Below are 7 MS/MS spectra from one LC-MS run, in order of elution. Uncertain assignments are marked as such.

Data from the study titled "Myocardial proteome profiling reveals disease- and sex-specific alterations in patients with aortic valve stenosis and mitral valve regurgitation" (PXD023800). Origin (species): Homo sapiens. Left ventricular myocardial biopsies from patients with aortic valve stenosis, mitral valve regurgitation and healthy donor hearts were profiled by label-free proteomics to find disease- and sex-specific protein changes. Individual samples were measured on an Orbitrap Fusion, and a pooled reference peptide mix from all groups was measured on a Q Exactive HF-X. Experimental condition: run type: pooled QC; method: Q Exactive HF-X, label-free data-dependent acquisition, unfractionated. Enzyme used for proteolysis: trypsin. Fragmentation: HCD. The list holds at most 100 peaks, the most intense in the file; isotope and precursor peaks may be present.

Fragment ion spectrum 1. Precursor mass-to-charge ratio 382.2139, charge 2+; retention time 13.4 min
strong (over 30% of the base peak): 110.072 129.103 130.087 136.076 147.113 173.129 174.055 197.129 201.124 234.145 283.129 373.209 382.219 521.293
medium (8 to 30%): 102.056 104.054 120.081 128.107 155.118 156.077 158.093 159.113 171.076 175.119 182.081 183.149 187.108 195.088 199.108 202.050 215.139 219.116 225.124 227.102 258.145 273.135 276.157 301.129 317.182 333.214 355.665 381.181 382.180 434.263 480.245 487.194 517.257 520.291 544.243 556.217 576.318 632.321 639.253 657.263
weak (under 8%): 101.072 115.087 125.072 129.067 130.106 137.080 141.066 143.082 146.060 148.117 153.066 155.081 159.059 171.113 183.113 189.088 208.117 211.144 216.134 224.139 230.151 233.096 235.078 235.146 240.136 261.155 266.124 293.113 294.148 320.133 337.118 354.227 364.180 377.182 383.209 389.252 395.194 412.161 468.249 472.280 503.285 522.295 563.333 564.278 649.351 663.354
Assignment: ELSTVSK (probable)
Precursor error: +1.2 ppm | Protein's organism: Homo sapiens | Precursor neutral mass: 762.413 Da | Order not fixed by the main ion series: E1-L2
Peak assignments: 147.113 (y1), 234.145 (y2), 333.214 (y3), 434.263 (y4), 521.293 (y5), 129.103 (y1-H2O), 130.087 (y1-NH3), 216.134 (y2-H2O), 503.285 (y5-H2O), 225.124 (b2-H2O), 102.056 (a1), 215.139 (a2), 373.209 (precursor-H2O++), 130.106 (y1-H2O iso1), 148.117 (y1 iso1), 235.146 (y2 iso1), 522.295 (y5 iso1)

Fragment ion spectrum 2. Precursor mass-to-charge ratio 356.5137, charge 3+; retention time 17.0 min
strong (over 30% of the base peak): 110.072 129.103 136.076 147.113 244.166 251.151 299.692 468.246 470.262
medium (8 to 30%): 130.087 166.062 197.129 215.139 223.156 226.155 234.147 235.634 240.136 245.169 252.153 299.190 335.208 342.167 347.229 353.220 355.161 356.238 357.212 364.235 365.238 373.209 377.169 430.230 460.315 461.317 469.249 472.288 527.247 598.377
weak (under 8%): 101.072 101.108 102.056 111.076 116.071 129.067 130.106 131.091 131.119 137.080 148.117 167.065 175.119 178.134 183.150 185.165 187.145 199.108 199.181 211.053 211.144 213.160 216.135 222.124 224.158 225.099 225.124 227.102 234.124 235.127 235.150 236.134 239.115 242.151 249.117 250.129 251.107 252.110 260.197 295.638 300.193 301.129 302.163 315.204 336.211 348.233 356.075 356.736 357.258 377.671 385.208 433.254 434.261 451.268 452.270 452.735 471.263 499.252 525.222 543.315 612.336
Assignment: not identified
Precursor neutral mass: 1066.519 Da

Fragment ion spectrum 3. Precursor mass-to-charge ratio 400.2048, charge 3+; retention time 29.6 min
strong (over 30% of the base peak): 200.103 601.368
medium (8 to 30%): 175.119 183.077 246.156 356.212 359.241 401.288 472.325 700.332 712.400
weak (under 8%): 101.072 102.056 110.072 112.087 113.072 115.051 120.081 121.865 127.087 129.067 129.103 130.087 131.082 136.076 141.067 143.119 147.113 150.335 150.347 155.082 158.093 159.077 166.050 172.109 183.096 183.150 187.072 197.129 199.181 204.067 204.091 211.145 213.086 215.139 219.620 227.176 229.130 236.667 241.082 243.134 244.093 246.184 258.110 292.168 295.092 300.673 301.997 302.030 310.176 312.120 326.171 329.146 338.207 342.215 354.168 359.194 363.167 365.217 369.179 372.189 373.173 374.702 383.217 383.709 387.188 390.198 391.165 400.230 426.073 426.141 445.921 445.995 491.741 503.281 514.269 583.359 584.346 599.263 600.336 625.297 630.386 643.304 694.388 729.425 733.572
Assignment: KEEPDPLQDK (probable)
Precursor error: +4.0 ppm | Protein's organism: Homo sapiens | Precursor neutral mass: 1197.593 Da | Order not fixed by the main ion series: K1-E3, P4-D5, Q8-D9
Peak assignments: 147.113 (y1), 390.198 (y3), 503.281 (y4), 600.336 (y5), 300.673 (y5++), 387.188 (b3), 599.263 (b5), 129.103 (y1-H2O), 130.087 (y1-NH3), 372.189 (y3-H2O), 373.173 (y3-NH3), 369.179 (b3-H2O), 359.194 (a3), 101.072 (Imm-Q), 102.056 (Imm-E)

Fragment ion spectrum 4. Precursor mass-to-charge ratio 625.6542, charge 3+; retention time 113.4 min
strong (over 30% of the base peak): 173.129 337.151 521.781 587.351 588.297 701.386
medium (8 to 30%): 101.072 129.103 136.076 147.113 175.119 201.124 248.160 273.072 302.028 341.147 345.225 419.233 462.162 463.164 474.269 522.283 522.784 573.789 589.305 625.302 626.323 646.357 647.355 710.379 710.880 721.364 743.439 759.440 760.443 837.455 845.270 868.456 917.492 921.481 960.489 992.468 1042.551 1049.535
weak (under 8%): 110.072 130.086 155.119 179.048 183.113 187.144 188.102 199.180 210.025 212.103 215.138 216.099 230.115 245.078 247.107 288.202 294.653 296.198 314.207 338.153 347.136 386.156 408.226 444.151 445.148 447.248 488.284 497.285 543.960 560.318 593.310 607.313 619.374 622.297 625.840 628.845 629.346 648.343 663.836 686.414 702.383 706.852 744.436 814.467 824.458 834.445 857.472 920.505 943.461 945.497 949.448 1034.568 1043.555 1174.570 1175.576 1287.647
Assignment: no peptide assigned
Precursor neutral mass: 1873.941 Da

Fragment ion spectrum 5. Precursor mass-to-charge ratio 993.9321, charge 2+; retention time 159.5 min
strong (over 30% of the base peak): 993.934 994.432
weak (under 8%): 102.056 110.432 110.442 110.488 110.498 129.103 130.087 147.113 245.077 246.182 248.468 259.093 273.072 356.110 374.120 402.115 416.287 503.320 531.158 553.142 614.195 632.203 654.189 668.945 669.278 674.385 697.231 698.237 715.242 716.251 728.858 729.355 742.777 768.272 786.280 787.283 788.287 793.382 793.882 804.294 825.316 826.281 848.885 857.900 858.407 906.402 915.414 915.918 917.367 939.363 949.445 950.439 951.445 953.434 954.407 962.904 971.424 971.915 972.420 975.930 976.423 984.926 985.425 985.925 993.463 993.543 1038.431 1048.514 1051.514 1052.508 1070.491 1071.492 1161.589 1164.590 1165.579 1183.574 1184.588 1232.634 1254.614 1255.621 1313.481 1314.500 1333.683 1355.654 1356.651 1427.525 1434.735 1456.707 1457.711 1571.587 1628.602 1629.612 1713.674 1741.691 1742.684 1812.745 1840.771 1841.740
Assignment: no confident match
Precursor neutral mass: 1985.850 Da

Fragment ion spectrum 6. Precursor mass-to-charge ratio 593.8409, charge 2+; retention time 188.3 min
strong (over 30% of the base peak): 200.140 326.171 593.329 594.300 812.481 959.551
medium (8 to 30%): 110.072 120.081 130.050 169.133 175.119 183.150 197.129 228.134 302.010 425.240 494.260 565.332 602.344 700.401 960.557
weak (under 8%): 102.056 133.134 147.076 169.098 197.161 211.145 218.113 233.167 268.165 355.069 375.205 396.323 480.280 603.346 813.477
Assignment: NIFPIWALGR (favoured)
Precursor neutral mass: 1185.667 Da
Peak assignments: 175.119 (y1), 602.344 (y5), 812.481 (y7), 959.551 (y8), 480.280 (y8++), 228.134 (b2), 375.205 (b3), 200.140 (a2), 183.150 (internal PI-CO), 211.145 (internal PI), 120.081 (Imm-F), 603.346 (y5 iso1), 960.557 (y8 iso1)

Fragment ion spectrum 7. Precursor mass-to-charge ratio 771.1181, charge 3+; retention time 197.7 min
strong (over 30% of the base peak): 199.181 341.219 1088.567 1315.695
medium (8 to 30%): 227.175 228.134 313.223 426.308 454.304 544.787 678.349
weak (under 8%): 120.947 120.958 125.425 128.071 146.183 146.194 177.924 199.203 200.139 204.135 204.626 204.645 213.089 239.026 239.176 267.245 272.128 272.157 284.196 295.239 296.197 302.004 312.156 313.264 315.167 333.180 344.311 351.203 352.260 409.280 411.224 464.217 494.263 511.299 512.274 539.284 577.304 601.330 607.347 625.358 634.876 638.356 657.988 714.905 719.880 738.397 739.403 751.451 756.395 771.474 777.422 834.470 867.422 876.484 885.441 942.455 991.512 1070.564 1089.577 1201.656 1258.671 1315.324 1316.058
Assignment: unknown
Precursor neutral mass: 2310.332 Da
Several fragments fit a peptide of similar m/z: LIGGLPDVVTIMEGK, 2+, precursor 771.44. Ions: 204.135 (y2), 227.175 (b2), 284.196 (b3), 341.219 (b4), 454.304 (b5), 464.217 (y4), 577.304 (y5), 678.349 (y6), 777.422 (y7), 876.484 (y8), 991.512 (y9), 1088.567 (y10), 1201.656 (y11), 1258.671 (y12), 1315.695 (y13)